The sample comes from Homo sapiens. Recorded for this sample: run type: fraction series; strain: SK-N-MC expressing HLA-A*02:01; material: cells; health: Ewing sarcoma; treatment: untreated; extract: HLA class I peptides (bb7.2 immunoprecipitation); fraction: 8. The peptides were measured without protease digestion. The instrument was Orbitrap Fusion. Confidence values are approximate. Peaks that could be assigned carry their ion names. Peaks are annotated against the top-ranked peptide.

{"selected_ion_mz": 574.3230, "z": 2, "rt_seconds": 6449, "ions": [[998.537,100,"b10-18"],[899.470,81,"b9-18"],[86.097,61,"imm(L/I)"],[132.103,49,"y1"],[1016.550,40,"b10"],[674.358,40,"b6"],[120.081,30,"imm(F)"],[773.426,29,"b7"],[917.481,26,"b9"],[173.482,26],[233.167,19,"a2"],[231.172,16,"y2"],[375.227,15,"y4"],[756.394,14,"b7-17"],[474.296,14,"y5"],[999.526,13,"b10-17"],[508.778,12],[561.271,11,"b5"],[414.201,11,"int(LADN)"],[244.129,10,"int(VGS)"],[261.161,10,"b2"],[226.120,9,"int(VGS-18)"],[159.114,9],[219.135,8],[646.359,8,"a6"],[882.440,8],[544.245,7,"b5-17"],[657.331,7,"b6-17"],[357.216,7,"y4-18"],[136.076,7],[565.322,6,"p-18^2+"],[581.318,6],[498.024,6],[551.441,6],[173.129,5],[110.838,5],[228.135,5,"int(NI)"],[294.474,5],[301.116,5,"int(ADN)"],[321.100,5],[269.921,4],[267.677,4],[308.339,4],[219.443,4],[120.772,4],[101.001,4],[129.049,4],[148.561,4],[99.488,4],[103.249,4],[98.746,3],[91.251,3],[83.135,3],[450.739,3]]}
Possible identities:
1. FLADNIVGSVL	99%
PTMs: none
Elemental formula: C53H86N12O16
Intensity explained: 80%
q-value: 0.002
Source protein: Disintegrin and metalloproteinase domain-containing protein 17 (ADAM17, P78536)
Position in protein: 667-677
Taxon: Homo sapiens